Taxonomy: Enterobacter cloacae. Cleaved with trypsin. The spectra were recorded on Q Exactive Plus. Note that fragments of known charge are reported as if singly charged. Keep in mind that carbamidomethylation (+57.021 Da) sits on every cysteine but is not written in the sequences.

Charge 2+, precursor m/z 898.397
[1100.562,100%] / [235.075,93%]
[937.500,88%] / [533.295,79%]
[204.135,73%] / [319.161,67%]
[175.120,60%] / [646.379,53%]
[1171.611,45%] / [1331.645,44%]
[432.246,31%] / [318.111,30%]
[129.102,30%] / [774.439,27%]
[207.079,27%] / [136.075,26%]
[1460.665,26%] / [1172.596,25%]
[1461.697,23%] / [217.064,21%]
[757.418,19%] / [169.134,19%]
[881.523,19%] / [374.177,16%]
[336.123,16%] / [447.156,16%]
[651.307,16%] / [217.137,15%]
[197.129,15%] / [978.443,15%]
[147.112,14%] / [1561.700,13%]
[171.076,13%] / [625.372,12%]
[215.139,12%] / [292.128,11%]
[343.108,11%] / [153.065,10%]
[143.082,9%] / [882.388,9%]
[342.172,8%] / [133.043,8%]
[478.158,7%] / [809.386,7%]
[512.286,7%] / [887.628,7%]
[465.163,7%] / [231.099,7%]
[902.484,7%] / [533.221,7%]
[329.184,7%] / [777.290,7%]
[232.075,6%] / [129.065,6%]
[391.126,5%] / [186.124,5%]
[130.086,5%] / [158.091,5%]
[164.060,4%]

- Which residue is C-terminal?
  K, lysine.

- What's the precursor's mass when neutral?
  1794.779 Da = 2 × (m/z − 1.00728).

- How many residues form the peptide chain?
  15 residues.

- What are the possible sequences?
  M[Oxidation]STECAYYQLTIDGK
ID confidence: 0.99
Other candidates: none

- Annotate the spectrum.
  147.112  y1+ +K
204.135  y2+ +G
319.161  y3+ +D
432.246  y4+ +I
533.295  y5+ +T
646.379  y6+ +L
774.439  y7+ +Q
937.500  y8+ +Y
1100.562  y9+ +Y
1171.611  y10+ +A
1331.645  y11+ +C
1460.665  y12+ +E
1561.700  y13+ +T
235.075  b2+ +M[Oxidation]S
336.123  b3+ +T
465.163  b4+ +E
129.102  y1-H2O+
130.086  y1-NH3+
186.124  y2-H2O+
757.418  y7-NH3+
171.076  b2-CH4SO+
217.064  b2-H2O+
318.111  b3-H2O+
447.156  b4-H2O+
207.079  a2+
197.129  internal LT-H2O
215.139  internal LT
231.099  internal TE
232.075  internal CA
292.128  internal YQ
391.126  internal TEC
478.158  internal STEC
133.043  imm. C(cam)
136.075  imm. Y
1172.596  y10+ M+1

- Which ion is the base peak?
  m/z 1100.562 is labelled y9+, which refers to the last 9 residues (YYQLTIDGK), charge 1+.

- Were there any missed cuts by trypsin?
  No.